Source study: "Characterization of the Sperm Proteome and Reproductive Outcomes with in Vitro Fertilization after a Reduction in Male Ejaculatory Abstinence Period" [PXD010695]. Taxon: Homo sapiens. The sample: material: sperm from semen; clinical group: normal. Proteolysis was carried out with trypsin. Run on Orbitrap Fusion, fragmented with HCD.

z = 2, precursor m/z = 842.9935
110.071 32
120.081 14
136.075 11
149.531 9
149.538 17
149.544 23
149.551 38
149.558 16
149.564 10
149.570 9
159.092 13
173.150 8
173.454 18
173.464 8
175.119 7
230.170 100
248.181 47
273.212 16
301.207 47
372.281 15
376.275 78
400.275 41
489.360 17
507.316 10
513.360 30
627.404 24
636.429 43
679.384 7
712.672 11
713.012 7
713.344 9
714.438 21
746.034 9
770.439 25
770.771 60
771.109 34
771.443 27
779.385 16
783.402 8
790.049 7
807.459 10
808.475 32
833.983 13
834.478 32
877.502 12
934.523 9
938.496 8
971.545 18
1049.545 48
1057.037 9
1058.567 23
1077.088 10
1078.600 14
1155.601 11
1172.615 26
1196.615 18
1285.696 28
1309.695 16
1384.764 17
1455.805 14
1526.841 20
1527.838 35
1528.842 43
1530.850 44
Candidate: [TMT6plex]-AVLNSYGDFIK[TMT6plex] (fairly confident)
Molecular formula: C73[13C]8H127N15[15N]2O21; Monoisotopic mass: 1683.9602 Da; Precursor mass error: +7.3 ppm; Cleavages seen: 10 of 10; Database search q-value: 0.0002; Protein: EF-hand domain-containing family member C2 (EFHC2, Q5JST6); Location: 302-312; Residues the ladder does not order: none
Fragment annotation:
  120.081 F immonium
  136.075 Y immonium
  230.170 whole tag
  273.212 a1+
  301.207 b1+
  372.281 a2+
  376.275 y1+
  400.275 b2+
  489.360 y2+
  513.360 b3+
  627.404 b4+
  636.429 y3+
  714.438 b5+
  808.475 y5+
  833.983 parent-H2O++
  834.478 parent-NH3++
  877.502 b6+
  934.523 b7+
  971.545 y6+
  1049.545 b8+
  1058.567 y7+
  1172.615 y8+
  1196.615 b9+
  1285.696 y9+
  1309.695 b10+
  1384.764 y10+